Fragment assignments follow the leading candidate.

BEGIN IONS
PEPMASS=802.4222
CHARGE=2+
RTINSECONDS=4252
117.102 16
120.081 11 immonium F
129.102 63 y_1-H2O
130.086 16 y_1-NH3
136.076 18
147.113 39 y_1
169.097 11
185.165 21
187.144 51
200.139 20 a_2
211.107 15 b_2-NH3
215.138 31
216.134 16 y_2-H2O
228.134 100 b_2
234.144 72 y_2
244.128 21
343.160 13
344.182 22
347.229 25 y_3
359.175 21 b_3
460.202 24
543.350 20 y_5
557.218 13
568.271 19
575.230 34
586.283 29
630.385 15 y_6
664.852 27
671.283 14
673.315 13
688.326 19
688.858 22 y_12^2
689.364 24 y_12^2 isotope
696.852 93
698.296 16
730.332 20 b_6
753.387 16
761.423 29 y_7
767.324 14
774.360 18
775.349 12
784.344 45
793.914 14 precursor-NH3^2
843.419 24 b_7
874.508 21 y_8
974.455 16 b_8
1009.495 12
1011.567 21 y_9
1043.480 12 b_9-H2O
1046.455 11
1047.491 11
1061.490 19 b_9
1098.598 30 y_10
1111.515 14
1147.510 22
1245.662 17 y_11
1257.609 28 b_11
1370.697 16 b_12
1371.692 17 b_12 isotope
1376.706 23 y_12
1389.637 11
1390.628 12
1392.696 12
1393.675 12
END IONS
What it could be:
1. VQMFSHIMSPVISK 0.99
Mods: none; Calculated mass: 1602.8262 Da; Matched intensity: 52%; Cleavages seen: 11 of 13; Measured neutral mass: 1602.830 Da; Order not fixed by the main ion series: V1-Q2, P10-V11
Looks chimeric with: TIEITC[+57.0215]GQIYDYK, 2+, precursor 802.39. Ions: b_2 215.138, b_3 344.182, y_8 1046.455, y_9 1147.510, y_11 1389.637

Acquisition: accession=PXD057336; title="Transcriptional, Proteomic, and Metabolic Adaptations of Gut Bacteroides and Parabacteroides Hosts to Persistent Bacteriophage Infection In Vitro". The digest was prepared with trypsin. Instrument used: Orbitrap Exploris 480. Fragmentation used: HCD.